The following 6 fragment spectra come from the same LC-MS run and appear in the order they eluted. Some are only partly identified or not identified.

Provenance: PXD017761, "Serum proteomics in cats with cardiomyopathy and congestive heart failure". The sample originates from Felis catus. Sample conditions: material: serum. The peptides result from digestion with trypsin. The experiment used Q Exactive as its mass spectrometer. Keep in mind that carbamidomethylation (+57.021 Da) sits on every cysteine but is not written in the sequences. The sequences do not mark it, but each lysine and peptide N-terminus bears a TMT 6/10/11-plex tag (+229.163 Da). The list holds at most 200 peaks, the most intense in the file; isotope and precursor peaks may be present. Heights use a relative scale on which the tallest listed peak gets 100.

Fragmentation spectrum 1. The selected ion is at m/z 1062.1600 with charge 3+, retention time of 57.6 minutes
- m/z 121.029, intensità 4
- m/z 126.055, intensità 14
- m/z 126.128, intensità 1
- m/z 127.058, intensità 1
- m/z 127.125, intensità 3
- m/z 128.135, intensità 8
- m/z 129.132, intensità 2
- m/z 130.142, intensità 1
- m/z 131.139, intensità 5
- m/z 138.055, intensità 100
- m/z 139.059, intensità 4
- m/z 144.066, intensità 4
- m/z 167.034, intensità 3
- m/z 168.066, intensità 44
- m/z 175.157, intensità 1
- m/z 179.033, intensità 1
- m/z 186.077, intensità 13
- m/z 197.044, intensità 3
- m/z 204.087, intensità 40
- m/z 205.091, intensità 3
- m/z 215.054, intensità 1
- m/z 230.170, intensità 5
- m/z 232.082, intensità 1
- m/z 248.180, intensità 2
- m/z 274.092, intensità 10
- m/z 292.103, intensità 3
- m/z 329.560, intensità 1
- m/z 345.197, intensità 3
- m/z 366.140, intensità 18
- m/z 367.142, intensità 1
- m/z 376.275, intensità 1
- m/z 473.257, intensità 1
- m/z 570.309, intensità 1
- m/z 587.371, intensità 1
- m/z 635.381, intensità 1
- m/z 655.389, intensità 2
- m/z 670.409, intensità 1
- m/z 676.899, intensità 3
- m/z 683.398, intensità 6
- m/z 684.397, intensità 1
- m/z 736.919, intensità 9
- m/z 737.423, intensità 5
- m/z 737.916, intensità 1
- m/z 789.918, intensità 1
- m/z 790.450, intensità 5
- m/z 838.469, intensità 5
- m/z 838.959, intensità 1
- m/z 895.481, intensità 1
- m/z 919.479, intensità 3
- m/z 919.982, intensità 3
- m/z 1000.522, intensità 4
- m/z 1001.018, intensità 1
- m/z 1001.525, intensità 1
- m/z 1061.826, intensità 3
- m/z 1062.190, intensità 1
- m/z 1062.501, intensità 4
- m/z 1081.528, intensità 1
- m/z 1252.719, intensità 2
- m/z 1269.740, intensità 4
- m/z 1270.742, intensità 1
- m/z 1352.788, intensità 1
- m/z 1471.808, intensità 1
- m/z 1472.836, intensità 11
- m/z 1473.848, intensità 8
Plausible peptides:
1. DQPIPNK, glycosylated (about 1915 Da of glycan, composition uncertain)	good
Neutral mass: 3183.458 Da
Marked peaks:
126.128: reporter ion
127.125: reporter ion
128.135: reporter ion
129.132: reporter ion
130.142: reporter ion
131.139: reporter ion
138.055: oxonium HexNAc fragment
139.059: oxonium HexNAc fragment 13C
144.066: oxonium HexNAc fragment
168.066: oxonium HexNAc-2H2O
186.077: oxonium HexNAc-H2O
204.087: oxonium HexNAc
205.091: oxonium HexNAc 13C
230.170: whole tag
345.197: b1+
366.140: oxonium HexHexNAc
367.142: oxonium HexHexNAc 13C
376.275: y1+
473.257: b2+
587.371: y3+
683.398: b4+
684.397: b4+ 13C
736.919: Y1++
737.423: Y1++ 13C
838.469: Y2++
919.479: Y3++
919.982: Y3++ 13C
1000.522: Y4++
1001.018: Y4++ 13C
1001.525: Y4++ 13C2
1472.836: Y1+
1473.848: Y1+ 13C

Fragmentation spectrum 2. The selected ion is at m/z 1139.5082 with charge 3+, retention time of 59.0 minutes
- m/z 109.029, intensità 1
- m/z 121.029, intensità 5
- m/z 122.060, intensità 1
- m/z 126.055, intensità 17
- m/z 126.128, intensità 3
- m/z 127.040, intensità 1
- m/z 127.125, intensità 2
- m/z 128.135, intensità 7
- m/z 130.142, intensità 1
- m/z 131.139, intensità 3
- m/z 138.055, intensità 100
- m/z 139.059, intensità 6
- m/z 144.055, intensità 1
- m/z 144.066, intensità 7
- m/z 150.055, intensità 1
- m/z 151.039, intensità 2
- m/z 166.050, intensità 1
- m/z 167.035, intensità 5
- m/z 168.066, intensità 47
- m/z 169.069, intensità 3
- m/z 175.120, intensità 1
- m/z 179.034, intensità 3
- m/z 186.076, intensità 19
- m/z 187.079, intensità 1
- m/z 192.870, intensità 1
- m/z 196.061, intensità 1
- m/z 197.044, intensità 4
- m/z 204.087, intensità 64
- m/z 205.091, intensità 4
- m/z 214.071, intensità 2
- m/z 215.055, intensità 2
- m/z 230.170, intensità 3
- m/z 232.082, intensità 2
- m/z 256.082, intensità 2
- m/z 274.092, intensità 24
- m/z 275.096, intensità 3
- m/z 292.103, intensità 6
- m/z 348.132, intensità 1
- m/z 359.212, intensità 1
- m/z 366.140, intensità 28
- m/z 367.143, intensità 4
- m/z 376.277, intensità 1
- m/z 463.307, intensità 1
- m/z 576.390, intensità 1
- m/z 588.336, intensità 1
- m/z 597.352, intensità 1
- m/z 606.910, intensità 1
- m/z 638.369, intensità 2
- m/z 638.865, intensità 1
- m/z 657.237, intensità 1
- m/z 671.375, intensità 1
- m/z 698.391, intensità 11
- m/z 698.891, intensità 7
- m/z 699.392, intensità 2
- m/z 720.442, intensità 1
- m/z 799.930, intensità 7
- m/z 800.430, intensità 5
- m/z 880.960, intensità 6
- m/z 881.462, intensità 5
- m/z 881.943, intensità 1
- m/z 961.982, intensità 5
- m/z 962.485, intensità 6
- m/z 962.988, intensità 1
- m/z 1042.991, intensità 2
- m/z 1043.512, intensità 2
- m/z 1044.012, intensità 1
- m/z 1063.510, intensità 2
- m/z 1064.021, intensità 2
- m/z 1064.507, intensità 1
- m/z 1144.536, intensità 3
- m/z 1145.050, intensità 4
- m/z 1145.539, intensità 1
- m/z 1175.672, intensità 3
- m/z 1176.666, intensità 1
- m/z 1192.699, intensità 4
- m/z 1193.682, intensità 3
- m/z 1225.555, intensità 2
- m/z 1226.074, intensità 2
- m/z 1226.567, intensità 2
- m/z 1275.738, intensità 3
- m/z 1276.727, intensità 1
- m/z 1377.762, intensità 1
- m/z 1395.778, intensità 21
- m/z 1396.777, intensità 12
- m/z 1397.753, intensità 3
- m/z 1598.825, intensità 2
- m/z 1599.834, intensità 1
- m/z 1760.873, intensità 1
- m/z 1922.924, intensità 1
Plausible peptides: no confident match
Neutral mass: 3415.503 Da

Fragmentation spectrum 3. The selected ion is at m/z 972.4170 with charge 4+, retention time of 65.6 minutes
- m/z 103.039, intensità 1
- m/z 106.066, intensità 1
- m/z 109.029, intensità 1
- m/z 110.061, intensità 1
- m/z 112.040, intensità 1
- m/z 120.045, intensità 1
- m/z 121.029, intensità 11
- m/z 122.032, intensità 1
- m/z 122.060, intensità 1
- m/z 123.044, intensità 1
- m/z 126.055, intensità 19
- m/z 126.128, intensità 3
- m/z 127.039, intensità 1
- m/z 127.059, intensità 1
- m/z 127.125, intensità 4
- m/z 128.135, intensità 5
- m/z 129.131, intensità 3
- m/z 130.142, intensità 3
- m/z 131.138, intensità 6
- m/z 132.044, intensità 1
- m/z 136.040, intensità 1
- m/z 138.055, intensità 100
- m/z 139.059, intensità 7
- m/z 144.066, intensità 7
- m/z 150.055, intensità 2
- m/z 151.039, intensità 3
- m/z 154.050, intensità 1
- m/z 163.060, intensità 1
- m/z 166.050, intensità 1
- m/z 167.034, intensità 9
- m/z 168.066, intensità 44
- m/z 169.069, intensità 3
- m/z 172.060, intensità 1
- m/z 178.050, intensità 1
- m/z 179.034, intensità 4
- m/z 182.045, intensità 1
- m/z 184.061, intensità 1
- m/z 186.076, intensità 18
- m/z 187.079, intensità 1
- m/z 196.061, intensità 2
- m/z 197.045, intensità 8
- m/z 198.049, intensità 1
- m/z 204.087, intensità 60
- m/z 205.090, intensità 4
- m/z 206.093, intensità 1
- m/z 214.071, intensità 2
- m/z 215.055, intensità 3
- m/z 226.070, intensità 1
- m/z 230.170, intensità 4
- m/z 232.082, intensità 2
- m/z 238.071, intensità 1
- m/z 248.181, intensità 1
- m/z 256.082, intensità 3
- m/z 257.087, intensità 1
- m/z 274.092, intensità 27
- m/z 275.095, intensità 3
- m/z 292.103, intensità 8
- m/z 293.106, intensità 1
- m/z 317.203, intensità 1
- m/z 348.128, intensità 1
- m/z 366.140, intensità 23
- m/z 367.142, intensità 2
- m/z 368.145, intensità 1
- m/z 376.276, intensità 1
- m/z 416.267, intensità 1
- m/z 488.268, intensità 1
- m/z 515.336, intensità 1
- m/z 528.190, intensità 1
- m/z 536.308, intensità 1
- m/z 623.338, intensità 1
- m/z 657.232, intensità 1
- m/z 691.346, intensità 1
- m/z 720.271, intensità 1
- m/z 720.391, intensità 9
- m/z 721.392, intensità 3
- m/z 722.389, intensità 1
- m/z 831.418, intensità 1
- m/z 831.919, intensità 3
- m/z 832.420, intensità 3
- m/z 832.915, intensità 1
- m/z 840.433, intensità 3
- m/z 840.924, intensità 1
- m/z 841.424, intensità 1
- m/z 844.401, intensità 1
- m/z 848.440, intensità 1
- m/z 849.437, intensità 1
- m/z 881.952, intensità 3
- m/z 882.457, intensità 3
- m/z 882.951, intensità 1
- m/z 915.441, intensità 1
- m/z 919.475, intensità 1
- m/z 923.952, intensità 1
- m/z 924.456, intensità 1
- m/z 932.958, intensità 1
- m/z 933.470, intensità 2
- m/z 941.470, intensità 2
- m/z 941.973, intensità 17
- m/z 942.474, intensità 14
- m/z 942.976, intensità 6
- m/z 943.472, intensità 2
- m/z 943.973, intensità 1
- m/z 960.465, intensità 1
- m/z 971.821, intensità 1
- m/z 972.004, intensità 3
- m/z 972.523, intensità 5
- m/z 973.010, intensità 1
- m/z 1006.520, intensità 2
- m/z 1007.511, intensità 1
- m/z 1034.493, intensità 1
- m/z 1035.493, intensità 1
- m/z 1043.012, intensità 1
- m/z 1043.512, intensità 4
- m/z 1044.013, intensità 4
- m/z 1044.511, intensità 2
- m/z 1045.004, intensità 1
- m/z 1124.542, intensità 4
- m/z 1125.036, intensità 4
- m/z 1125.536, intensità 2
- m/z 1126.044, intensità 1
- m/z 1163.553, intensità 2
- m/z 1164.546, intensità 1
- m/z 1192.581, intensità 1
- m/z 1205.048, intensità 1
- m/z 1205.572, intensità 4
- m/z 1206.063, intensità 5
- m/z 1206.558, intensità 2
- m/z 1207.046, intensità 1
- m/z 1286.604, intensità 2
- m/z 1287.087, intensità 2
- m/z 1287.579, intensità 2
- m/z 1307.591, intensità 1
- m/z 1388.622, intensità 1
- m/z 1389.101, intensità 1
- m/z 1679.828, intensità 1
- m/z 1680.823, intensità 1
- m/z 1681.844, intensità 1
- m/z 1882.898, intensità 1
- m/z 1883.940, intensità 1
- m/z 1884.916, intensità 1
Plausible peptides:
1. SGN[Glycan:HexNAc4Hex5NeuAc2]WSAQPSCK isolated at M+2	good
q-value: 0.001
Neutral mass: 3885.639 Da (M+2 peak)
Marked peaks:
126.128: reporter ion
127.125: reporter ion
128.135: reporter ion
129.131: reporter ion
130.142: reporter ion
131.138: reporter ion
138.055: oxonium HexNAc fragment
139.059: oxonium HexNAc fragment 13C
144.066: oxonium HexNAc fragment
168.066: oxonium HexNAc-2H2O
169.069: oxonium HexNAc-2H2O 13C
186.076: oxonium HexNAc-H2O
187.079: oxonium HexNAc-H2O 13C
204.087: oxonium HexNAc
205.090: oxonium HexNAc 13C
206.093: oxonium HexNAc 13C2
230.170: whole tag
274.092: oxonium NeuAc-H2O
275.095: oxonium NeuAc-H2O 13C
292.103: oxonium NeuAc
293.106: oxonium NeuAc 13C
366.140: oxonium HexHexNAc
367.142: oxonium HexHexNAc 13C
368.145: oxonium HexHexNAc 13C2
376.276: y1+
528.190: oxonium Hex2HexNAc
657.232: oxonium HexHexNAcNeuAc
720.391: y4+
721.392: y4+ 13C
722.389: y4+ 13C2
840.433: Y0++
941.973: Y1++
942.474: Y1++ 13C
942.976: Y1++ 13C2
943.472: Y1++ 13C3
1006.520: y7+
1043.512: Y2++
1044.013: Y2++ 13C
1044.511: Y2++ 13C2
1045.004: Y2++ 13C3
1124.542: Y3++
1125.036: Y3++ 13C
1125.536: Y3++ 13C2
1126.044: Y3++ 13C3
1205.572: Y4++
1286.604: b10-H2O+

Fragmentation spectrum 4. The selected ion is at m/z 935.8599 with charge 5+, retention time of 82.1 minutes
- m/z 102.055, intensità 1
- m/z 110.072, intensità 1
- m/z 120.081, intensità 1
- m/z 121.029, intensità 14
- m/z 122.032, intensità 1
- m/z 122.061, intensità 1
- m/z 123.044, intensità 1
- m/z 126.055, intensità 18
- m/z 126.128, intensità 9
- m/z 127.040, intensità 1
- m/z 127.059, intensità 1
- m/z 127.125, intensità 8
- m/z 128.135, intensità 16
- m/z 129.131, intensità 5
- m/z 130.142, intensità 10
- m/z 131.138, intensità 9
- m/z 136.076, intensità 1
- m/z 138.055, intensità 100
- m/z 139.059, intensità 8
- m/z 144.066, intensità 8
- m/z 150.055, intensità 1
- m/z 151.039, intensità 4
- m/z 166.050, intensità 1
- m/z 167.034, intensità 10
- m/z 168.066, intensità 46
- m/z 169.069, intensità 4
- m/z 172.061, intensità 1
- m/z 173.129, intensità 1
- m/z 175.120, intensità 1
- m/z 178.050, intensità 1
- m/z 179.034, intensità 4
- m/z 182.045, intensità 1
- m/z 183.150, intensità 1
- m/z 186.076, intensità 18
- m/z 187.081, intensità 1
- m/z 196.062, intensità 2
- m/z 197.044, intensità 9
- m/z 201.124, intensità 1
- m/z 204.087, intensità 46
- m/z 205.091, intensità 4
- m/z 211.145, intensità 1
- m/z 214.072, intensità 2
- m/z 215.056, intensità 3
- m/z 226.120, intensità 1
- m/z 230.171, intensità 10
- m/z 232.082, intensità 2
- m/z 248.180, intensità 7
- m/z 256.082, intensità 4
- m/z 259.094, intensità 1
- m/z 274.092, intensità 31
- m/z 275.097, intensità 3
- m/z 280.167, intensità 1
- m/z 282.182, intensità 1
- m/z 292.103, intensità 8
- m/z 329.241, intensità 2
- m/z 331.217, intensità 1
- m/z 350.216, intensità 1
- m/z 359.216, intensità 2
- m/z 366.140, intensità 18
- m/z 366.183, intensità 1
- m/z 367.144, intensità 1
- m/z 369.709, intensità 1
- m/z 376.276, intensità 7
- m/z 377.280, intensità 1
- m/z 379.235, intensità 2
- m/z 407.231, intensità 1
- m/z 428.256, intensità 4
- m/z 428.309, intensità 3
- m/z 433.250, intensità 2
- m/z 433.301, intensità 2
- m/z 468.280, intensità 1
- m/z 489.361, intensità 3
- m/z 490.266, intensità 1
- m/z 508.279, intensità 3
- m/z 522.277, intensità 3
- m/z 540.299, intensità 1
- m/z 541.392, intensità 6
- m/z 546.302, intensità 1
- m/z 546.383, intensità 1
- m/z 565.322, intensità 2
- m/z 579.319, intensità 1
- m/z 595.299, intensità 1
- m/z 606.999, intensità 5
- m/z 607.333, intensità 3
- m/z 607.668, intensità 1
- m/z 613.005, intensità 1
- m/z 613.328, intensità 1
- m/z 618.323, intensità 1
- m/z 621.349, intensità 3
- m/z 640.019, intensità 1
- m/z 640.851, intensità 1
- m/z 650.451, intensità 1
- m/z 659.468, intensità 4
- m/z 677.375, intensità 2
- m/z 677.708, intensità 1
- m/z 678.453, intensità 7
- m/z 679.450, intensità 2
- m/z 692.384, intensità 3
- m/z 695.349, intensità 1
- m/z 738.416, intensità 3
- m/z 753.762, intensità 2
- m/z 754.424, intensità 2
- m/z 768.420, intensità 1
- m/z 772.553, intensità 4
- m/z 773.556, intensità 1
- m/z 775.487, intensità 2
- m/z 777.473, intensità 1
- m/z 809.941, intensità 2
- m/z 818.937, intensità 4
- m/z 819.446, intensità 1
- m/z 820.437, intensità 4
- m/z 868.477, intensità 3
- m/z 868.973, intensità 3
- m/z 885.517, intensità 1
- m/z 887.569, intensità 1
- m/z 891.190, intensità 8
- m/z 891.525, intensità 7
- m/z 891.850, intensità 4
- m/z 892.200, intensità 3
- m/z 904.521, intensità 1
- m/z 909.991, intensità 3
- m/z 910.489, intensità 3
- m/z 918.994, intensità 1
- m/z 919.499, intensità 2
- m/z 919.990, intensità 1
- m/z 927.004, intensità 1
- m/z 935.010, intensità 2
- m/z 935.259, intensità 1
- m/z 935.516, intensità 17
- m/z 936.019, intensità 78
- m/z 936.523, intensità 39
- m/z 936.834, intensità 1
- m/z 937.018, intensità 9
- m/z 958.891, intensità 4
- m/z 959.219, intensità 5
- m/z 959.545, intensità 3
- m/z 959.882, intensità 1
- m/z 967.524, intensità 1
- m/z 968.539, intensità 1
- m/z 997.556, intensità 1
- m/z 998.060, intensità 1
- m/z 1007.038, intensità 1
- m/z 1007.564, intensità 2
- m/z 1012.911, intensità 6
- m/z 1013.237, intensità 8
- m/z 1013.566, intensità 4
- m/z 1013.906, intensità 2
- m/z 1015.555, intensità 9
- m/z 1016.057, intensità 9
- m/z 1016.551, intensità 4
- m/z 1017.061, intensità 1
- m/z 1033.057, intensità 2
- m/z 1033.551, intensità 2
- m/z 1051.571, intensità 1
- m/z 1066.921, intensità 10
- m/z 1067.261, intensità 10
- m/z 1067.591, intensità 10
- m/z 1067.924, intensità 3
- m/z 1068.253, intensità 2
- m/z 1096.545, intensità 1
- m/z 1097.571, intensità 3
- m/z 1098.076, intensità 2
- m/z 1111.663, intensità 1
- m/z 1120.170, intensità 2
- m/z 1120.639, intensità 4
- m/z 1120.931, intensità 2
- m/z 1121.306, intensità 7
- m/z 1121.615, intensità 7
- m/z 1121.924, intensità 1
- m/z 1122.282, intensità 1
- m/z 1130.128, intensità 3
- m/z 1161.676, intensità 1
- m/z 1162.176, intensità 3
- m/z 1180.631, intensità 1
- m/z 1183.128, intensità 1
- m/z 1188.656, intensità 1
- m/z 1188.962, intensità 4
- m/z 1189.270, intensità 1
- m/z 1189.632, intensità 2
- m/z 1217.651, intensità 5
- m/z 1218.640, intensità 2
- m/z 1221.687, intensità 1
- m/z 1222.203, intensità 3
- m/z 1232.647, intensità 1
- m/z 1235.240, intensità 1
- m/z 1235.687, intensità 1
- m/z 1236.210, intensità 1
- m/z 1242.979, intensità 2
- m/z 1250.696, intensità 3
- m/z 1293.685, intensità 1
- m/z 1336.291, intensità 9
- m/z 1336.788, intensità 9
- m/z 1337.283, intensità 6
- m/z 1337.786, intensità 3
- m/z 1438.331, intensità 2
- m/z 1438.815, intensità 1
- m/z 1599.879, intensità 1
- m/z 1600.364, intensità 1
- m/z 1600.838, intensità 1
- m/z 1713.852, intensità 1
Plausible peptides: unidentified
Neutral mass: 4674.263 Da

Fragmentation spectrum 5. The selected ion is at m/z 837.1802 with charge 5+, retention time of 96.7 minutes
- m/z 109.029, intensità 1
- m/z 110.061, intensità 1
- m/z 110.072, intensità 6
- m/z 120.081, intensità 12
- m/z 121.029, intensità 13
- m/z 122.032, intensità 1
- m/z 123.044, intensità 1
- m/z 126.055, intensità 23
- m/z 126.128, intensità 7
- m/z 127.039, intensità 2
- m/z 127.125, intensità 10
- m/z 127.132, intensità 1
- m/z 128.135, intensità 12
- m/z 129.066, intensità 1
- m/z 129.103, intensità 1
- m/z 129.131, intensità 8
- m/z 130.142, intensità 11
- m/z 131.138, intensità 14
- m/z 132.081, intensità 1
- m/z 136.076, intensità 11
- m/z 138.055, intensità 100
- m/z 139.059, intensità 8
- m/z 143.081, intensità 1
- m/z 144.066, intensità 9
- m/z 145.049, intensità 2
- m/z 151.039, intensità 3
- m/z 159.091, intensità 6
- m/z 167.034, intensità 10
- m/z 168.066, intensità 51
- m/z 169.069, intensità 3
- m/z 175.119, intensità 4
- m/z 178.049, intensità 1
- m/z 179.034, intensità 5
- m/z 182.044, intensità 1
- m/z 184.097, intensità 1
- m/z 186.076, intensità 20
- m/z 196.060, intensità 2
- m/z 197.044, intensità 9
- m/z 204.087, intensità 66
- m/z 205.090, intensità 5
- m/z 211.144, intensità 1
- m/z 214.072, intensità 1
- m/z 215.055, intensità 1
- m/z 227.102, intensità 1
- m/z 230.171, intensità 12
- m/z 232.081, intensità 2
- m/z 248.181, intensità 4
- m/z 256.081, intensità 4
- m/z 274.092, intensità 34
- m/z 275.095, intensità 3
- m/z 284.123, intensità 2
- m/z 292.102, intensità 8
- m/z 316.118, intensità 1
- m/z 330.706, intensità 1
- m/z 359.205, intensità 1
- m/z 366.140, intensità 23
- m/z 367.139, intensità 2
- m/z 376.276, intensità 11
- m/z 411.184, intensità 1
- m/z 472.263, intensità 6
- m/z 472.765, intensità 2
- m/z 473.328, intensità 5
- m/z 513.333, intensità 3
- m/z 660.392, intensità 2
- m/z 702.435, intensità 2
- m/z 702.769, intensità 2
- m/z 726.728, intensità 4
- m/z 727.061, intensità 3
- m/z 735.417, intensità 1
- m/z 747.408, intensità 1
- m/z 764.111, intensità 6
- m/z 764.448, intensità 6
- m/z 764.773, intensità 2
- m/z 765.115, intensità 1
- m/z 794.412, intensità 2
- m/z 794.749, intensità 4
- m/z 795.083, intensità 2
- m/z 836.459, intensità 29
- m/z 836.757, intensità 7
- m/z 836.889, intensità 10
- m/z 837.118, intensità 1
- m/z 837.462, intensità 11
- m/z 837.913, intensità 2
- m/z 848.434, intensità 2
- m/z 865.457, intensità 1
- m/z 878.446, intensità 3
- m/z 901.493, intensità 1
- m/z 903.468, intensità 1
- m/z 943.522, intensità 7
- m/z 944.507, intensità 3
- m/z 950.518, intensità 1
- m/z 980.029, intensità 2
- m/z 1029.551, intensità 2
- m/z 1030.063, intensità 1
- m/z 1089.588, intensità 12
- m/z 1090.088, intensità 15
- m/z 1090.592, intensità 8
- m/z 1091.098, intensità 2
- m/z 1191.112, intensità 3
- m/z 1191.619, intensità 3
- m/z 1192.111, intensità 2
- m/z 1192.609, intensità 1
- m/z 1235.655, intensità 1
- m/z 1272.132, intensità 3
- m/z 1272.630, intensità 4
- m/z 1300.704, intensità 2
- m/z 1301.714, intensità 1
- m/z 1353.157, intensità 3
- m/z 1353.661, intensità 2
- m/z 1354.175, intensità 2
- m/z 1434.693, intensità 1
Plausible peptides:
1. N[Glycan:HexNAc4Hex5NeuAc2]LSMPLFPADFHK isolated at M+2	good
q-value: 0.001
Neutral mass: 4180.865 Da (M+2 peak)
Marked peaks:
110.072: imm H
120.081: imm F
126.128: reporter ion
127.125: reporter ion
127.132: reporter ion
128.135: reporter ion
129.131: reporter ion
130.142: reporter ion
131.138: reporter ion
138.055: oxonium HexNAc fragment
139.059: oxonium HexNAc fragment 13C
144.066: oxonium HexNAc fragment
168.066: oxonium HexNAc-2H2O
169.069: oxonium HexNAc-2H2O 13C
186.076: oxonium HexNAc-H2O
204.087: oxonium HexNAc
205.090: oxonium HexNAc 13C
211.144: PL internal
230.171: whole tag
274.092: oxonium NeuAc-H2O
275.095: oxonium NeuAc-H2O 13C
284.123: PAD internal
292.102: oxonium NeuAc
330.706: y3++
366.140: oxonium HexHexNAc
367.139: oxonium HexHexNAc 13C
376.276: y1+
472.263: y6++
472.765: y6++ 13C
513.333: y2+
660.392: y3+
726.728: Y1+++
727.061: Y1+++ 13C
794.412: Y2+++
794.749: Y2+++ 13C
795.083: Y2+++ 13C2
848.434: Y3+++
943.522: y6+
1089.588: Y1++
1090.088: Y1++ 13C
1090.592: Y1++ 13C2
1091.098: Y1++ 13C3
1191.112: Y2++
1191.619: Y2++ 13C
1192.111: Y2++ 13C2
1192.609: Y2++ 13C3
1272.132: Y3++
1272.630: Y3++ 13C
1300.704: y9+
1301.714: y9+ 13C
1353.157: Y4++
1353.661: Y4++ 13C

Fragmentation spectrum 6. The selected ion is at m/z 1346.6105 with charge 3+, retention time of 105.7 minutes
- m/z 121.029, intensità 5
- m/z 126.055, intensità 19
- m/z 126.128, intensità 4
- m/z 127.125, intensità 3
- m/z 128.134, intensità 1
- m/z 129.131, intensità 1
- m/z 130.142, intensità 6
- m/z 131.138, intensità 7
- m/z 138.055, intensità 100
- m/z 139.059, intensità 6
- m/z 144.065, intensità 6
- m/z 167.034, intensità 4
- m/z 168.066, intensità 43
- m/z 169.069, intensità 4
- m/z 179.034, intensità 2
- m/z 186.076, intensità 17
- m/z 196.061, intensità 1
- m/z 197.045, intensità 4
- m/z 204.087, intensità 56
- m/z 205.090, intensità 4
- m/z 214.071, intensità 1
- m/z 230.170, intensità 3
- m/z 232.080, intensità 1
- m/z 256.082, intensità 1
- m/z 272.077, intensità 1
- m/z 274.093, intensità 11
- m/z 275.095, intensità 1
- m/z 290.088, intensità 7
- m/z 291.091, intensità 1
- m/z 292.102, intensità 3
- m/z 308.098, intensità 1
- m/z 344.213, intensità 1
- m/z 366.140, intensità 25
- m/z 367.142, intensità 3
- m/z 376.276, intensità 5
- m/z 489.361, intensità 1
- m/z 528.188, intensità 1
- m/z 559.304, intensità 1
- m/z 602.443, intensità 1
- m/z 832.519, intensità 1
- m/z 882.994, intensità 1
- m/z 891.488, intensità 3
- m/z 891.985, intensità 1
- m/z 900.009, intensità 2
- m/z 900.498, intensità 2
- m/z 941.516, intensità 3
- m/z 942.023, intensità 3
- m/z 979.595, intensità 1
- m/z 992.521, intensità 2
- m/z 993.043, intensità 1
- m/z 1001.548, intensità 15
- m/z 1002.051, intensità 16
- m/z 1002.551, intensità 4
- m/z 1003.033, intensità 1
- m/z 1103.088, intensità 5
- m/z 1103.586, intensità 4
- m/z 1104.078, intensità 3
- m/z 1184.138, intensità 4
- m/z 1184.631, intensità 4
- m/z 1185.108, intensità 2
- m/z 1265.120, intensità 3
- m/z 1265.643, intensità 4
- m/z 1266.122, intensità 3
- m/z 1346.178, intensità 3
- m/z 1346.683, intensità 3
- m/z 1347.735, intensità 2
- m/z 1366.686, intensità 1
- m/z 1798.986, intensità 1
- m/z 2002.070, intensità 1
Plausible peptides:
1. NTNFN[Glycan:HexNAc4Hex7NeuAc1]FTELLK isolated at M+1	good
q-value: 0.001
Neutral mass: 4036.810 Da (M+1 peak)
Marked peaks:
126.128: reporter ion
127.125: reporter ion
128.134: reporter ion
129.131: reporter ion
130.142: reporter ion
131.138: reporter ion
138.055: oxonium HexNAc fragment
139.059: oxonium HexNAc fragment 13C
144.065: oxonium HexNAc fragment
168.066: oxonium HexNAc-2H2O
169.069: oxonium HexNAc-2H2O 13C
186.076: oxonium HexNAc-H2O
204.087: oxonium HexNAc
205.090: oxonium HexNAc 13C
230.170: whole tag
274.093: oxonium NeuAc-H2O
275.095: oxonium NeuAc-H2O 13C
292.102: oxonium NeuAc
344.213: b1+
366.140: oxonium HexHexNAc
367.142: oxonium HexHexNAc 13C
376.276: y1+
489.361: y2+
832.519: y5+
900.009: Y0++
1001.548: Y1++
1002.051: Y1++ 13C
1002.551: Y1++ 13C2
1103.088: Y2++
1103.586: Y2++ 13C
1104.078: Y2++ 13C2
1184.138: Y3++
1184.631: Y3++ 13C
1265.120: Y4++